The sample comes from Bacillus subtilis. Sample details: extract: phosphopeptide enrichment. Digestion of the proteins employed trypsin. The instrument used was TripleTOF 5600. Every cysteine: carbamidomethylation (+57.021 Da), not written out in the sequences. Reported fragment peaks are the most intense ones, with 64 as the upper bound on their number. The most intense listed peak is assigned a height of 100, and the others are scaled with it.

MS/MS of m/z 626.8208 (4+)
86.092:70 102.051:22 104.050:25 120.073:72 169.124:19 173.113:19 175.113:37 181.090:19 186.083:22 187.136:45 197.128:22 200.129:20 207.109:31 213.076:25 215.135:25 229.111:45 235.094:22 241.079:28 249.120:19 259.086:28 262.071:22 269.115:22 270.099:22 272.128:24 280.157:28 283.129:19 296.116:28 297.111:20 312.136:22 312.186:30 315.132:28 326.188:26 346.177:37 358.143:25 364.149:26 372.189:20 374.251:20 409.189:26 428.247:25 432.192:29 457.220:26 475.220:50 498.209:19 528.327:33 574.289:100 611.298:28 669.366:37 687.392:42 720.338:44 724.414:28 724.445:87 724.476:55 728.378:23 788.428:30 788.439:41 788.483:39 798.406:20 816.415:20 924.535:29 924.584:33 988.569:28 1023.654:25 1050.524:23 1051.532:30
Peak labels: {"y3+ +KAR": 374.251, "y7+": 788.439, "y9+ +SI": 988.569, "b7+": 728.378, "y5-CH4SO+": 528.327, "y7-CH4SO+": 724.445, "b5-H2O+": 498.209, "b6-H2O+": 611.298, "imm M": 104.050}
Putative IDs: {"MADPTIVEEVM[Oxidation]NAVSIPVM[Oxidation]AKAR": "55%"}